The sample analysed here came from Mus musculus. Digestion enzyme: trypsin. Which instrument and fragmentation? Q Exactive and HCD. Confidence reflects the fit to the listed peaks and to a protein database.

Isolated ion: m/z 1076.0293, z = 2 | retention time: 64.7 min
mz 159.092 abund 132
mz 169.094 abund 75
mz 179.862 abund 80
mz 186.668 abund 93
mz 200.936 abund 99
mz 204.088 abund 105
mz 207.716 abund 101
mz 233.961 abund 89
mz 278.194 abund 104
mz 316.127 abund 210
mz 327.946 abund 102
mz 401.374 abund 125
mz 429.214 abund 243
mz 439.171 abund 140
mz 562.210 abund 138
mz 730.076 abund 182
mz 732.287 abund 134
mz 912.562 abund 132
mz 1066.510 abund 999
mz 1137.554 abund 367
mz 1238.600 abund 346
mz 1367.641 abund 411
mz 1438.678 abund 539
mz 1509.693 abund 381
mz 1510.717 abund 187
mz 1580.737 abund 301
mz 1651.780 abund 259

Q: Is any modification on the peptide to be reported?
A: No reportable modification.

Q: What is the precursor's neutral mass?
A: 2150.044 Da [(m/z − 1.00728) × 2].

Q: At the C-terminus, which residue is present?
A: R (arginine).

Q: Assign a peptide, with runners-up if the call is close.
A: WEIAAAAAETAPTSTYSSPAR (very strong)

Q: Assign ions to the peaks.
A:
* 1066.51 = y(10)
* 1137.55 = y(11)
* 1238.60 = y(12)
* 1367.64 = y(13)
* 1438.68 = y(14)
* 1509.69 = y(15)
* 1580.74 = y(16)
* 1651.78 = y(17)
* 316.13 = b(2)
* 429.21 = b(3)
* 159.09 = imm W

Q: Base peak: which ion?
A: You are looking at y(10) at m/z 1066.510, which corresponds to the last 10 residues (PTSTYSSPAR), charge 1+.